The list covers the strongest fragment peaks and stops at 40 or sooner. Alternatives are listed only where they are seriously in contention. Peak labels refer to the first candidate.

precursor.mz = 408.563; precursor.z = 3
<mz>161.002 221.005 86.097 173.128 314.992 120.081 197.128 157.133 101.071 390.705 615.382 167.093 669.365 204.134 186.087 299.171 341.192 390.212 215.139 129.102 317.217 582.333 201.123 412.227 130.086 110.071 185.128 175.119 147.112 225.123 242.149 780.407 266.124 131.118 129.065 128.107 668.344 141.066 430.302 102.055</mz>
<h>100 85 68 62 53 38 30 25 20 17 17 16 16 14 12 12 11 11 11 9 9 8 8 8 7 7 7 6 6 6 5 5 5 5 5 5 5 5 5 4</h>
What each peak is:
- 147.112: y1
- 341.192: y2
- 412.227: y3
- 582.333: y5
- 669.365: y6
- 129.102: y1-18
- 130.086: y1-17
- 390.212: y7-18^2
- 390.705: y7-17^2
- 225.123: b2-18
- 102.055: a1
- 215.139: a2
- 242.149: int GLA
- 86.097: immonium L/I
- 101.071: immonium Q
- 110.071: immonium H
Possible sequences:
- ELALQSGLAH[Carbamidomethyl]K, 75%
Neutral mass: 1222.667 Da

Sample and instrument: The specimen is from Escherichia coli. Enzyme used for proteolysis: trypsin. Instrument used: Q Exactive. Fragmentation used: HCD.